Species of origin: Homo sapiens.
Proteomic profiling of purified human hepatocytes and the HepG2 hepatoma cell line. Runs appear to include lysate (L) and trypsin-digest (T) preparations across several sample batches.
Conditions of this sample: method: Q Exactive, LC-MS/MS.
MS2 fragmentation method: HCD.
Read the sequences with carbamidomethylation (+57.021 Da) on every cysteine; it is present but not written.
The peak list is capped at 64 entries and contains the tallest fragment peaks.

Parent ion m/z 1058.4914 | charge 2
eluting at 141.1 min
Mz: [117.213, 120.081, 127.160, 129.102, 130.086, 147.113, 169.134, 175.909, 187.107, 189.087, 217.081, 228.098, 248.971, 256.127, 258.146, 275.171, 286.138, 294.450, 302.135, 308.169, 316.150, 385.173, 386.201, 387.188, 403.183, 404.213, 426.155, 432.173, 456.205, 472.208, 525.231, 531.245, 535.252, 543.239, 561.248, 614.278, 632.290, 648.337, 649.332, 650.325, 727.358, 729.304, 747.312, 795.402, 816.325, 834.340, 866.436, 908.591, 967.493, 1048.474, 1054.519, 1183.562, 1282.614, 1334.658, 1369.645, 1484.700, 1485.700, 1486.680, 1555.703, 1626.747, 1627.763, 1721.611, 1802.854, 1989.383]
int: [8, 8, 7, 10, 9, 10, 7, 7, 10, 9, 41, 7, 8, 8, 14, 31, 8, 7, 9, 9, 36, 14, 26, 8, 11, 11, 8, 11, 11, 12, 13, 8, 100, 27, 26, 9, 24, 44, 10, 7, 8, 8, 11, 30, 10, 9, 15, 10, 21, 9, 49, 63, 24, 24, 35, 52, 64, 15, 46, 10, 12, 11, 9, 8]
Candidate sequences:
#1 TDVSSAADSVESTAFIMEQK | 0.99
Modifications: none
Elemental formula: C88H142N22O36S
Monoisotopic mass: 2114.9678 Da
Error: +0.2 ppm
Source protein: Cordon-bleu protein-like 1 (COBLL1, Q53SF7)
Residues: 31-50
Protein's organism: Homo sapiens
Order taken from the database: T1-D2
Fragment assignments:
| m/z | ion |
|---|---|
| 147.113 | y1 |
| 275.171 | y2 |
| 404.213 | y3 |
| 535.252 | y4 |
| 648.337 | y5 |
| 795.402 | y6 |
| 866.436 | y7 |
| 967.493 | y8 |
| 1054.519 | y9 |
| 1183.562 | y10 |
| 1282.614 | y11 |
| 1369.645 | y12 |
| 1484.700 | y13 |
| 1555.703 | y14 |
| 1626.747 | y15 |
| 217.081 | b2 |
| 316.150 | b3 |
| 403.183 | b4 |
| 561.248 | b6 |
| 632.290 | b7 |
| 747.312 | b8 |
| 834.340 | b9 |
| 129.102 | y1-H2O |
| 130.086 | y1-NH3 |
| 258.146 | y2-NH3 |
| 386.201 | y3-H2O |
| 387.188 | y3-NH3 |
| 385.173 | b4-H2O |
| 472.208 | b5-H2O |
| 543.239 | b6-H2O |
| 614.278 | b7-H2O |
| 729.304 | b8-H2O |
| 816.325 | b9-H2O |
| 189.087 | a2 |
| 187.107 | int. VS |
| 302.135 | int. DVS |
| 120.081 | imm F |
| 1485.700 | y13 13C |
| 1627.763 | y15 13C |